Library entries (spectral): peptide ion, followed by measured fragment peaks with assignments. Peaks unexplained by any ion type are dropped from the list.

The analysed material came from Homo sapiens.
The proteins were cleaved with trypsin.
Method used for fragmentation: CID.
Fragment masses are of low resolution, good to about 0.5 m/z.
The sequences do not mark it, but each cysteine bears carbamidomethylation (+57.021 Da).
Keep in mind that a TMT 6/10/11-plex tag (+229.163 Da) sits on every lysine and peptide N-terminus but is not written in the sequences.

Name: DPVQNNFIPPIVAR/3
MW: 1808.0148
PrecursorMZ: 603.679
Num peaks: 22
326.92 205 y6++
383.47 35 y7++
449.45 137 b6++
522.95 999 b7++
541.25 45 b3
542.39 12 b3 M+1
555.32 40 y5
570.88 150 y10++
579.43 732 b8++
652.39 830 y6
653.41 185 y6 M+1
669.39 45 b4
765.50 206 y7
766.53 56 y7 M+1
783.33 21 b5
897.49 34 b6
912.54 39 y8
913.65 19 y8 M+1
1044.54 70 b7
1045.60 20 b7 M+1
1157.60 45 b8
1158.65 24 b8 M+1
Est. probability: 0.99